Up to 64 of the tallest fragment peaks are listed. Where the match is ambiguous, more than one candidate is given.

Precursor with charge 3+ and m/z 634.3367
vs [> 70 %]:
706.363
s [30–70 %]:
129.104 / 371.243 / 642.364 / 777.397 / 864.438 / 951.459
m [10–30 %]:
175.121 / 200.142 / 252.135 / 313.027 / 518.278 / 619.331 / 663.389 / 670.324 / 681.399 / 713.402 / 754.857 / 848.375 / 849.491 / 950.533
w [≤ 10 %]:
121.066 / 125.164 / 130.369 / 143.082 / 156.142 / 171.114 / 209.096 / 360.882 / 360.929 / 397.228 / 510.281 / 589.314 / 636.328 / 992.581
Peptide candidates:
1. AKPTPVSPATSSASTM[Oxidation]PVR, very high
Modifications: oxidation on M16; Taxon: Homo sapiens; Neutral mass: 1899.988 Da
Interpreted peaks: 175.121 [y1]; 200.142 [b2]; 371.243 [y3]; 510.281 [b11-H2O++]; 518.278 [y4]; 589.314 [b13-H2O++]; 619.331 [y5]; 642.364 [y6-CH4SO]; 663.389 [b7-H2O]; 681.399 [b7]; 706.363 [y6]; 713.402 [y7-CH4SO]; 777.397 [y7]; 849.491 [b9]; 864.438 [y8]; 950.533 [b10]; 951.459 [y9]

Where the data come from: Sample origin: Homo sapiens. Which fragmentation method? HCD.